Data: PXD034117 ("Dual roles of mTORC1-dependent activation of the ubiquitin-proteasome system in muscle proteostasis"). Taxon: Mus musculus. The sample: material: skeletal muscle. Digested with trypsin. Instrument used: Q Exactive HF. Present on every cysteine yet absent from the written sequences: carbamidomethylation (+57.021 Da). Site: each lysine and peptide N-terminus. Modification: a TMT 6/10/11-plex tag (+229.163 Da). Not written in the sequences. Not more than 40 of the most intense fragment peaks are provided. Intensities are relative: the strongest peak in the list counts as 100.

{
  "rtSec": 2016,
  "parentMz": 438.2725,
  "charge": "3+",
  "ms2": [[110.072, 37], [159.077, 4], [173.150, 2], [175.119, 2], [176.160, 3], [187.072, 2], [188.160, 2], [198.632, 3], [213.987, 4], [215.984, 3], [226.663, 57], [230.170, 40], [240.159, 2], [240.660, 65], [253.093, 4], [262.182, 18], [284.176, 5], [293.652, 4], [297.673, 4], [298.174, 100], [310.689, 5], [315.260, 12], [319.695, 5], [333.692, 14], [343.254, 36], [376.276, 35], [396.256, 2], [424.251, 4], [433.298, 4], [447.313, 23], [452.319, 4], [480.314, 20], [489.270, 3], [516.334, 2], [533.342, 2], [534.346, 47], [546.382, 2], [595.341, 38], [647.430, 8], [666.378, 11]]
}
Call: LHDALSAK
Confidence: 99%
Elemental formula: C53[13C]8H103N13[15N]2O16
Monoisotopic mass: 1311.7916 Da
Share of listed intensity explained: 79%
Observed mass: 1311.796 Da
Order not shown by the fragments: none
Fragment annotation:
298.174 → b(3)^2
240.660 → b(2)^2
534.346 → y(3)
230.170 → whole tag
595.341 → b(3)
110.072 → imm H
343.254 → b(1)
376.276 → y(1)
447.313 → y(2)
480.314 → b(2)
333.692 → b(4)^2
315.260 → a(1)
666.378 → b(4)
647.430 → y(4)
253.093 → internal HD
452.319 → a(2)
159.077 → internal SA
516.334 → y(3)-18
240.159 → y(5)^3
187.072 → internal DA